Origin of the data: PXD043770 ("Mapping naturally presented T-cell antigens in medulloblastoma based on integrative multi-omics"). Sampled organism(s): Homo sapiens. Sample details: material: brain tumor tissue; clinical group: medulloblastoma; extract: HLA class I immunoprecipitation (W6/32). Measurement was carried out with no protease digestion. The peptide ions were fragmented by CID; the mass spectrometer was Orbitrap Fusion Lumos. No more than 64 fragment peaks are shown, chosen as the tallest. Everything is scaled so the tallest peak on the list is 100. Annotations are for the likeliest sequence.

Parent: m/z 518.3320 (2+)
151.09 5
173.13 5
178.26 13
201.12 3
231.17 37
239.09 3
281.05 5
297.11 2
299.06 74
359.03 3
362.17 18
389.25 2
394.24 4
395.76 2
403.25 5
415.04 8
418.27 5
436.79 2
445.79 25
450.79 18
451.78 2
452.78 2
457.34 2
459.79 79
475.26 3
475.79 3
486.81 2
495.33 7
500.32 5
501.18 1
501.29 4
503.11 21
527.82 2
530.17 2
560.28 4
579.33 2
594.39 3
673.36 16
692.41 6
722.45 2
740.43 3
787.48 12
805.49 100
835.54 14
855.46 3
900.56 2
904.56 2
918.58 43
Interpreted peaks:
| m/z | ion |
|---|---|
| 231.17 | y_2 +LV |
| 457.34 | y_4 +LL |
| 594.39 | y_5 +H |
| 722.45 | y_6 +Q |
| 835.54 | y_7 +L |
| 418.27 | y_7++ |
| 201.12 | b_2 +SI |
| 579.33 | b_5 +LQH |
| 692.41 | b_6 +L |
| 805.49 | b_7 +L |
| 403.25 | b_7++ |
| 918.58 | b_8 +L |
| 459.79 | b_8++ |
| 787.48 | b_7-H2O |
| 394.24 | b_7-H2O++ |
| 900.56 | b_8-H2O |
| 450.79 | b_8-H2O++ |
| 173.13 | a_2 |
Candidates:
1) SILQHLLLV | 0.99
Modified residues: none
Cleavages seen: 7 of 8
Species: Homo sapiens
Residues the ladder does not order: S1-I2